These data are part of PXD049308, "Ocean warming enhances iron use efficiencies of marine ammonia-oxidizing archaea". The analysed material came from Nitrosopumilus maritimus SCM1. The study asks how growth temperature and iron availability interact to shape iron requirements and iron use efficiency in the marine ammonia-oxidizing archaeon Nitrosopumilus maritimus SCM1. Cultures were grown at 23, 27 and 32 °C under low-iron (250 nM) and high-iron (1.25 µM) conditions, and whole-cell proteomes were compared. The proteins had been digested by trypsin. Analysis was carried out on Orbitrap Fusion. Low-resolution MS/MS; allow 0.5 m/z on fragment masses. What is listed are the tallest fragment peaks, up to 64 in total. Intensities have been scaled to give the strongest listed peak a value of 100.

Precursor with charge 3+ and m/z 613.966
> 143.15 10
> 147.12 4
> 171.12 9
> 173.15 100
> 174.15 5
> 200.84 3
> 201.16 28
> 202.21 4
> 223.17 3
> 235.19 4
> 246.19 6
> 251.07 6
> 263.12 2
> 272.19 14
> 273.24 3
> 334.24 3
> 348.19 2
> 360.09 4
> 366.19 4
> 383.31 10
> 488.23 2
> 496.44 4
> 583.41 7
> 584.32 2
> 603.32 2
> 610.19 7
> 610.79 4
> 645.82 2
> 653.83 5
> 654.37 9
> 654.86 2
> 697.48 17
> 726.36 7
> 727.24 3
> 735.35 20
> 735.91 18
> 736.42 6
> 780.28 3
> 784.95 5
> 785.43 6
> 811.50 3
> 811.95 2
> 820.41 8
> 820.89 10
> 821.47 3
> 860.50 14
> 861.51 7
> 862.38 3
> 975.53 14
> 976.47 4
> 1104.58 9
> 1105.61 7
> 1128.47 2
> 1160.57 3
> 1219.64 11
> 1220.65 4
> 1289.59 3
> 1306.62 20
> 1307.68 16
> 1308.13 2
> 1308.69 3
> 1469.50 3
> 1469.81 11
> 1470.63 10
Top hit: TVAVYSDEDYNSLHVK
Match probability: 0.99
Alternative assignments: none close
Mods: none
Elemental formula: C81H122N20O29
Monoisotopic mass: 1838.8687 Da
Backbone bonds with an ion: 14 of 15
Source protein: Carbamoyl-phosphate synthase L chain ATP-binding (Nmar_0273, A9A341)
Protein's organism: Nitrosopumilus maritimus
Neutral mass: 1838.876 Da
Residues the ladder does not order: T1-V2
Explained peaks:
y(1) 147.12
y(2) 246.19
y(3) 383.31
y(4) 496.44
y(5) 583.41
y(6) 697.48
y(7) 860.50
y(8) 975.53
y(8) 2+ 488.23
y(9) 1104.58
y(10) 1219.64
y(11) 1306.62
y(11) 2+ 653.83
y(12) 1469.81
y(12) 2+ 735.35
y(13) 2+ 784.95
y(14) 2+ 820.41
b(2) 201.16
b(3) 272.19
b(7) 736.42
y(3)-NH3 366.19
y(11)-NH3 1289.59
y(12)-H2O 2+ 726.36
y(14)-H2O 2+ 811.50
b(6)-H2O 603.32
a(2) 173.15
y(5) M+1 584.32
y(7) M+1 861.51
y(8) M+1 976.47
y(9) M+1 1105.61
y(10) M+1 1220.65
y(11) M+1 1307.68
y(12) M+1 1470.63